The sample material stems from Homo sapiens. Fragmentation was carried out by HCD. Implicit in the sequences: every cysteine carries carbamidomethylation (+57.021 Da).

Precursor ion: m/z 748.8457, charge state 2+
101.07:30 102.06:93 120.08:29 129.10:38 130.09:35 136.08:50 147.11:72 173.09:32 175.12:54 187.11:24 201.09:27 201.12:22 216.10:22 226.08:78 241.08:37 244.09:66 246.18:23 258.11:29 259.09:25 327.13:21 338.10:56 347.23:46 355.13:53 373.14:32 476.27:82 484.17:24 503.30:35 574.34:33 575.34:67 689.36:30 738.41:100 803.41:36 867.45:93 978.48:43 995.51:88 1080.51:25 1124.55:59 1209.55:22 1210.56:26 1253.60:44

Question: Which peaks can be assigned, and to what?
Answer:
738.41 y6
867.45 y7
102.06 a1
995.51 y8
476.27 y4
226.08 b2-18
147.11 y1
575.34 y5
244.09 b2
1124.55 y9
355.13 b3-18
136.08 immonium Y
347.23 y3
1253.60 y10
978.48 y8-17
129.10 y1-18
241.08 int EE-18
130.09 y1-17
373.14 b3
101.07 immonium Q
258.11 int EQ
259.09 int EE
484.17 b4-18
246.18 y2
201.12 int TV
216.10 a2

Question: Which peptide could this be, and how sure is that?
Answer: ENEEQEYVQ(deam)TVK
Confidence: confident

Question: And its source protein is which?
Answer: Annexin A1 (ANXA1, P04083), residues 15 to 26.